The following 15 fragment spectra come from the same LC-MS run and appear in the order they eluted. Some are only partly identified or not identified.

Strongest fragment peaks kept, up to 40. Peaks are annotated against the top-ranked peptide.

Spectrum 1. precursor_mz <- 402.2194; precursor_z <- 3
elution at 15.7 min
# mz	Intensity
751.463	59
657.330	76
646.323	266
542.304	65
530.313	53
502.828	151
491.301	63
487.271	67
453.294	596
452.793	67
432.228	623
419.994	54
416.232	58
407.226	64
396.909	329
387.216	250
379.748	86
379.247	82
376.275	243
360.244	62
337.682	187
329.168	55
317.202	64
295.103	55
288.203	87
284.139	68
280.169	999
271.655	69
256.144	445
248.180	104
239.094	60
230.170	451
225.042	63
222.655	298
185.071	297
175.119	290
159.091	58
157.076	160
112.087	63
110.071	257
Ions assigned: y(1) at 175.119 | y(2) at 288.203 | y(3)++ at 222.655 | y(4)++ at 280.169 | y(5)++ at 337.682 | y(6)++ at 387.216 | b(1) at 317.202 | b(2) at 432.228 | b(4) at 646.323 | y(4)-NH3 at 542.304 | y(4)-NH3++ at 271.655 | y(5)-NH3 at 657.330 | y(5)-NH3++ at 329.168 | Imm-R-NH3 at 112.087 | whole tag at 230.170
Shortlist:
1. (+229.16)-SDVN(+0.98)DRLR (confidence 99%)

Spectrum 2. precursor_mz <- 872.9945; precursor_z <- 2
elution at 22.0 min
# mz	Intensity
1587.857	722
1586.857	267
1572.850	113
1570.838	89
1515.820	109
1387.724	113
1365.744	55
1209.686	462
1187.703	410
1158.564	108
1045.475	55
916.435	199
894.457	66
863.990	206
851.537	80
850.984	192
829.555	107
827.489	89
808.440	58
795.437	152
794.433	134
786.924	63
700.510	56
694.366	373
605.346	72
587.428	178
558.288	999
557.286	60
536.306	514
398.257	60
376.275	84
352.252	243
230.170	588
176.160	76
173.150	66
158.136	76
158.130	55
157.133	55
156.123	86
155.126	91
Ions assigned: y(1) at 376.275 | y(2) at 536.306 | y(6) at 916.435 | y(7) at 1045.475 | y(8) at 1158.564 | b(1) at 587.428 | b(2) at 700.510 | b(3) at 829.555 | b(7) at 1209.686 | b(7)++ at 605.346 | prec-H2O++ at 863.990 | whole tag at 230.170
Shortlist:
1. (+229.16)-K(+229.16)LEAATDC(+57.02)K(+229.16) plus a sodium ion in place of a proton (+21.982 Da), site not determined (confidence 90%)

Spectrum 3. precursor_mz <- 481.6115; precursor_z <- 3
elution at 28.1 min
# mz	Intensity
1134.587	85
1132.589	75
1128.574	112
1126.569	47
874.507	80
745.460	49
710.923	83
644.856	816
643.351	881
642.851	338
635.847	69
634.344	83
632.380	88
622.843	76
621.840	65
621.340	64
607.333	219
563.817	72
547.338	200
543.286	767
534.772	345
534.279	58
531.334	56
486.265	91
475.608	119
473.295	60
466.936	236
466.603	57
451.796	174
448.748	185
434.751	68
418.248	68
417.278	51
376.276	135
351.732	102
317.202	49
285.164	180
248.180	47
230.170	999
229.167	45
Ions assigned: y(1) at 376.276 | y(3) at 547.338 | y(8)++ at 563.817 | b(1) at 317.202 | b(2) at 418.248 | b(3) at 531.334 | b(4) at 632.380 | b(5) at 745.460 | y(2)-NH3 at 473.295 | prec-H2O+++ at 475.608 | whole tag at 230.170
Shortlist:
1. (+229.16)-STITIEGNK(+229.16) with a sodium ion in place of a proton (+21.982 Da); the site is not settled (confidence 40%)

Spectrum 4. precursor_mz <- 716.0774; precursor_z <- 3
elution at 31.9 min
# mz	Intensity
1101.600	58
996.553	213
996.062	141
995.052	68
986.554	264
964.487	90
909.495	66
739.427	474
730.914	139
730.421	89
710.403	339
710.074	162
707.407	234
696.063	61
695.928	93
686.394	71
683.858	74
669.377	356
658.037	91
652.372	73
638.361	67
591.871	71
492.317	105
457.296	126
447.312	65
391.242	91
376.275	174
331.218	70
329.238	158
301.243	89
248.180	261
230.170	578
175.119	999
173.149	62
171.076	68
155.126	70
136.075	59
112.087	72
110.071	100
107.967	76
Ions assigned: y(1) at 175.119 | y(8) at 964.487 | y(10)++ at 739.427 | y(13)++ at 909.495 | b(1) at 329.238 | b(2) at 457.296 | b(4) at 669.377 | b(6)++ at 591.871 | b(13)++ at 986.554 | y(10)-H2O++ at 730.421 | y(10)-NH3++ at 730.914 | a(1) at 301.243 | prec-H2O+++ at 710.074 | prec-NH3+++ at 710.403 | Imm-R-NH3 at 112.087 | Imm-Y at 136.075 | whole tag at 230.170
Shortlist:
1. (+229.16)-VQPDK(+229.16)RPFGYPLDR (confidence 70%)

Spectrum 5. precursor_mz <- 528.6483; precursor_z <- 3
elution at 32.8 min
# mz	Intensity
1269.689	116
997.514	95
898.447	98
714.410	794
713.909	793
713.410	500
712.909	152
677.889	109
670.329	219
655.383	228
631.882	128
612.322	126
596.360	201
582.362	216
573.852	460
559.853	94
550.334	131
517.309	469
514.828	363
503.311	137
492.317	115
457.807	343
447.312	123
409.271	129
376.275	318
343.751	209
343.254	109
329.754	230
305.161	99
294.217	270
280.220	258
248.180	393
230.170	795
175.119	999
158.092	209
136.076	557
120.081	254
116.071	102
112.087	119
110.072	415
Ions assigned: y(1) at 175.119 | y(4) at 550.334 | b(1)++ at 294.217 | b(2)++ at 343.751 | b(3)++ at 409.271 | b(5)++ at 517.309 | b(6)++ at 573.852 | b(7)++ at 655.383 | y(1)-NH3 at 158.092 | Imm-R-NH3 at 112.087 | Imm-Y at 136.076 | whole tag at 230.170
Shortlist:
1. (+229.16)-K(+229.16)VMSEIYVR as its M+1 isotope (confidence 90%)

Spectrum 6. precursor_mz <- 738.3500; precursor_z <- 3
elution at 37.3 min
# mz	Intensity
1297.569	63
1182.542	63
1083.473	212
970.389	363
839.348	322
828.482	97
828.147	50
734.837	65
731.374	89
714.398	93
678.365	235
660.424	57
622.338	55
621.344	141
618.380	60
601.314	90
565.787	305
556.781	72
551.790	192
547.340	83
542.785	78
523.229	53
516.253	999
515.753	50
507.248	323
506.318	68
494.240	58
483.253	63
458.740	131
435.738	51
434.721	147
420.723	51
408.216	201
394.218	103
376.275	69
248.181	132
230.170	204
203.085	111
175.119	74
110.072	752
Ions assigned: y(1) at 175.119 | y(4) at 523.229 | y(7) at 839.348 | y(8) at 970.389 | y(9) at 1083.473 | y(10) at 1182.542 | y(11) at 1297.569 | b(2) at 506.318 | b(3) at 621.344 | b(4) at 678.365 | b(5)++ at 408.216 | b(6)++ at 458.740 | b(7)++ at 516.253 | b(8)++ at 565.787 | b(7)-H2O++ at 507.248 | b(8)-H2O++ at 556.781 | Imm-H at 110.072 | whole tag at 230.170
Shortlist:
1. (+229.16)-YIN(+0.98)GHTDVIMGC(+57.02)VC(+57.02)TSR (confidence 98%)

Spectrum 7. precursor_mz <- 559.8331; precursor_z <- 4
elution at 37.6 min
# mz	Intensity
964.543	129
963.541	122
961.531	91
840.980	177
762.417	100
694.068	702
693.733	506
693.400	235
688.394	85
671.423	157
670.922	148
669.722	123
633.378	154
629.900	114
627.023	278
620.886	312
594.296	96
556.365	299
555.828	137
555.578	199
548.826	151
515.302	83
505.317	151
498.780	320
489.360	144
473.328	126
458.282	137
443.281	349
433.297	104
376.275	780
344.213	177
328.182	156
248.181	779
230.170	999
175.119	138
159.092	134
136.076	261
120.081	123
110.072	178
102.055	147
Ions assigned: no ion series assigned
Shortlist: none found

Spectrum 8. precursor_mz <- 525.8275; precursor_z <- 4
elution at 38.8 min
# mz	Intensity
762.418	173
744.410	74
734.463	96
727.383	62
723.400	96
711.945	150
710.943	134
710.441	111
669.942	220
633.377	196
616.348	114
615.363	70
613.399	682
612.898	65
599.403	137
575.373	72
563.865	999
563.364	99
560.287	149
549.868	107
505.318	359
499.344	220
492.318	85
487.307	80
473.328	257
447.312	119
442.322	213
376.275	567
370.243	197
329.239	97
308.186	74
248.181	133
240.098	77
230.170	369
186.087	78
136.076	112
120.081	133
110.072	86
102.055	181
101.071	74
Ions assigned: y(1) at 376.275 | y(2) at 505.318 | y(3) at 633.377 | y(4) at 762.418 | b(1) at 329.239 | b(2) at 442.322 | b(5)++ at 499.344 | b(6)++ at 563.865 | b(7)++ at 613.399 | b(8)++ at 669.942 | b(9)++ at 734.463 | y(2)-H2O at 487.307 | y(3)-H2O at 615.363 | y(3)-NH3 at 616.348 | y(3)-H2O++ at 308.186 | y(4)-H2O at 744.410 | Imm-Q at 101.071 | Imm-E at 102.055 | whole tag at 230.170
Shortlist:
1. (+229.16)-VLPTK(+229.16)EVIEQEK(+229.16) (confidence 99%)

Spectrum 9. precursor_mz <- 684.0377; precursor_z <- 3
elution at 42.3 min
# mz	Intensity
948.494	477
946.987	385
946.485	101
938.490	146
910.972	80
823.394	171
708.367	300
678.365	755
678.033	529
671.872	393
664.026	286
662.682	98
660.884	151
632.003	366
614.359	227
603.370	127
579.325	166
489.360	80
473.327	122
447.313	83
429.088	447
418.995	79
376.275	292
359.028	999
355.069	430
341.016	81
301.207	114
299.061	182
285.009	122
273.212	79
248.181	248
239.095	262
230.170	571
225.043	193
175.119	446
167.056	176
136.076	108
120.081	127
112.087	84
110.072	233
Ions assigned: y(1) at 175.119 | y(5) at 579.325 | y(6) at 708.367 | y(7) at 823.394 | b(1) at 301.207 | b(7)++ at 614.359 | b(8)++ at 671.872 | b(13)++ at 938.490 | a(1) at 273.212 | prec-H2O+++ at 678.033 | prec-NH3+++ at 678.365 | Imm-R-NH3 at 112.087 | Imm-F at 120.081 | Imm-Y at 136.076 | whole tag at 230.170
Shortlist:
1. (+229.16)-AYGVLK(+229.16)DDEGLSFR + a sodium ion in place of a proton (+21.982 Da) (site open) (confidence 40%)

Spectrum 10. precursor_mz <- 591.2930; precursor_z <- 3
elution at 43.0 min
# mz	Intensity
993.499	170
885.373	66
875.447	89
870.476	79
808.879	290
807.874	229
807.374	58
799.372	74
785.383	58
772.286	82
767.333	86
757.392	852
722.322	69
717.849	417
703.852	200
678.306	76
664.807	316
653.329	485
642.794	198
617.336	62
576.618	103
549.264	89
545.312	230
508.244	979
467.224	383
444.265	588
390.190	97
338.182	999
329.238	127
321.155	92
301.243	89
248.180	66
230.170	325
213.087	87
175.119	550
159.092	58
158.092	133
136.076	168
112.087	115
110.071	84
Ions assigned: no ion series assigned
Shortlist: not identified

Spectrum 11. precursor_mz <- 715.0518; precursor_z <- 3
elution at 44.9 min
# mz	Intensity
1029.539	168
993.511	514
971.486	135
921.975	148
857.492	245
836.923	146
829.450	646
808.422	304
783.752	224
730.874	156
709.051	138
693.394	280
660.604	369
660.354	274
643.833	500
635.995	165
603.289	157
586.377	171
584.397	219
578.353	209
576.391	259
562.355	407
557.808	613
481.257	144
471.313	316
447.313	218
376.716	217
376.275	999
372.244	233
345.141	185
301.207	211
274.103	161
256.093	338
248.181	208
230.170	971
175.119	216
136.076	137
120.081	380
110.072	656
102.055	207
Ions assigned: no ion series assigned
Shortlist: unassigned

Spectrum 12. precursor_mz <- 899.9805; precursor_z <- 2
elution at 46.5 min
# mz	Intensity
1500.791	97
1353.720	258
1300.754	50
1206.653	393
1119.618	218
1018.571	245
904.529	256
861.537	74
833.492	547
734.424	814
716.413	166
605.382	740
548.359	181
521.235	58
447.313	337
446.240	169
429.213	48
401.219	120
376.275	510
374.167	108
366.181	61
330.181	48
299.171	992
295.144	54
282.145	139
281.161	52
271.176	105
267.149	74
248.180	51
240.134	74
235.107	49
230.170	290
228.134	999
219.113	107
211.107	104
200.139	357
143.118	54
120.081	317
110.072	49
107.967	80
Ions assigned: y(1) at 376.275 | y(2) at 447.313 | y(3) at 548.359 | y(4) at 605.382 | y(5) at 734.424 | y(6) at 833.492 | y(7) at 904.529 | y(8) at 1018.571 | y(9) at 1119.618 | y(10) at 1206.653 | y(11) at 1353.720 | y(12) at 1500.791 | b(2) at 228.134 | b(3) at 299.171 | b(4) at 446.240 | y(5)-H2O at 716.413 | b(2)-NH3 at 211.107 | b(3)-H2O at 281.161 | b(3)-NH3 at 282.145 | b(4)-NH3 at 429.213 | a(2) at 200.139 | a(3) at 271.176 | int. AF at 219.113 | int. FS at 235.107 | int. FF-CO at 267.149 | int. FF at 295.144 | int. AFF at 366.181 | int. STNA at 374.167 | Imm-F at 120.081 | whole tag at 230.170
Shortlist:
1. NLAFFSTNAVEGTAK(+229.16) (confidence 99%)

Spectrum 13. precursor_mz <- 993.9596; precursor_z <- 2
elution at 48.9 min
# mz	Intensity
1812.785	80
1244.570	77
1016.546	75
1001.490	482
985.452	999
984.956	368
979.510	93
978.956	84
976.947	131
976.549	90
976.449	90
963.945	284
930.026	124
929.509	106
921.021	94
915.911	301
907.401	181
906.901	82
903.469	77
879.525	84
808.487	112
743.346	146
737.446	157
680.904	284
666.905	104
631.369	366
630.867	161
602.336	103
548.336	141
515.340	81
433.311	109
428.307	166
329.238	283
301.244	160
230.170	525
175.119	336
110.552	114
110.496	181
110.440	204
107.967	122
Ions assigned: y(1) at 175.119 | y(6) at 743.346 | b(1) at 329.238 | b(2) at 428.307 | b(3) at 515.340 | b(6) at 1001.490 | b(8) at 1244.570 | a(1) at 301.244 | prec-H2O++ at 984.956 | prec-NH3++ at 985.452 | whole tag at 230.170
Shortlist:
1. (+229.16)-VVSWYDNEFGYSNR and a sodium ion in place of a proton (+21.982 Da), position not fixed by the fragments (confidence 40%)

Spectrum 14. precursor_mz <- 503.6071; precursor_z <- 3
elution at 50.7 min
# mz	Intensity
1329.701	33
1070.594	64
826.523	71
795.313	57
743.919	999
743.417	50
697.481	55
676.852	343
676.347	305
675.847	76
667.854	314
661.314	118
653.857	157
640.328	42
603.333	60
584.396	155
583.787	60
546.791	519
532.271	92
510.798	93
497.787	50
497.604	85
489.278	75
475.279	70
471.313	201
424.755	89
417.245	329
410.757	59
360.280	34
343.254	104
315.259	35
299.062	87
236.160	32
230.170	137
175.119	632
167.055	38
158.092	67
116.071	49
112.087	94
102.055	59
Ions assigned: y(1) at 175.119 | y(3) at 417.245 | y(4) at 532.271 | y(5) at 661.314 | y(9)++ at 583.787 | b(1) at 343.254 | b(2) at 471.313 | b(3) at 584.396 | b(4) at 697.481 | y(1)-NH3 at 158.092 | y(6)-NH3 at 795.313 | a(1) at 315.259 | prec-H2O+++ at 497.604 | Imm-E at 102.055 | Imm-R-NH3 at 112.087 | whole tag at 230.170
Shortlist:
1. (+229.16)-IQLLEEDLER with a sodium ion in place of a proton (+21.982 Da) (unlocalised) (confidence 90%)

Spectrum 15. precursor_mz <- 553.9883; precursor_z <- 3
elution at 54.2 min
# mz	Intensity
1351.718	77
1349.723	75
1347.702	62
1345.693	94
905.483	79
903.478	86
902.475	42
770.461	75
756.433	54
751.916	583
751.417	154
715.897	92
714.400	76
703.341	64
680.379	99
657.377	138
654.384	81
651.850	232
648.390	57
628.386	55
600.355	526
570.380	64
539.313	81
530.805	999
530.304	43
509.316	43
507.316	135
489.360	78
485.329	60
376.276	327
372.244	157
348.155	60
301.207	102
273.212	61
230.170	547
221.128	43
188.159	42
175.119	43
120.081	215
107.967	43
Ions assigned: no ion series assigned
Shortlist: no peptide assigned

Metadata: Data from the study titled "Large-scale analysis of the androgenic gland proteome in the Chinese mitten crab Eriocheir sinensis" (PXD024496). Taxon: Eriocheir sinensis. Recorded for this sample: material: androgenic gland. Enzyme: trypsin. Fragmentation by HCD; spectra measured on Q Exactive HF.